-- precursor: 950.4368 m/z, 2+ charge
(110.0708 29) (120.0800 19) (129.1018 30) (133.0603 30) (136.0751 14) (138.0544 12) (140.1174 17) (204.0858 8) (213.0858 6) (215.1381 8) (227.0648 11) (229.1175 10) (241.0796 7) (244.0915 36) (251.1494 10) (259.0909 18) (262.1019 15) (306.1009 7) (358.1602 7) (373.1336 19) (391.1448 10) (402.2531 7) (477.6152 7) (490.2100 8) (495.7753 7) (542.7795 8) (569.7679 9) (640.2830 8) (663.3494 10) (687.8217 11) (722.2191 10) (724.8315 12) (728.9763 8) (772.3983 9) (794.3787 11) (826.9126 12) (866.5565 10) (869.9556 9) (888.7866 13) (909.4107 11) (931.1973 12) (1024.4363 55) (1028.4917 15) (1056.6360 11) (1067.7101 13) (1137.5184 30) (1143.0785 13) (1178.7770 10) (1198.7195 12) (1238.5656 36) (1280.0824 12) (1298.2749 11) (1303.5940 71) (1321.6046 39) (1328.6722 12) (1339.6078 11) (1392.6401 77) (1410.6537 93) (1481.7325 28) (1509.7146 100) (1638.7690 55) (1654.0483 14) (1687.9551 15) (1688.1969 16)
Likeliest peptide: ERYLTMDDLTTAVEEN 99%
Monoisotopic mass: 1898.8568 Da; Precursor error: +1.2 ppm; Explained intensity: 58%; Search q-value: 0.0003; Organism: Bos taurus; Observed mass: 1898.859 Da; Order not fixed by the main ion series: E1-T5
Fragment matches: 133.0603 [y(1) +N], 262.1019 [y(2) +E], 391.1448 [y(3) +E], 490.2100 [y(4) +V], 663.3494 [b(5)], 794.3787 [b(6) +M], 909.4107 [b(7) +D], 1024.4363 [b(8) +D], 1137.5184 [b(9) +L], 1238.5656 [b(10) +T], 1339.6078 [b(11) +T], 1410.6537 [b(12) +A], 1509.7146 [b(13) +V], 1638.7690 [b(14) +E], 244.0915 [y(2)-H2O], 373.1336 [y(3)-H2O], 1321.6046 [b(11)-H2O], 1392.6401 [b(12)-H2O], 1481.7325 [a(13)], 215.1381 [int LT], 229.1175 [int DL], 241.0796 [int EE-H2O], 259.0909 [int EE], 358.1602 [int VEE], 136.0751 [Y immonium]

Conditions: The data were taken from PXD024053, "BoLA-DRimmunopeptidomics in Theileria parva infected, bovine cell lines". The sample was taken from Bos taurus. Prep note: protease digestion skipped.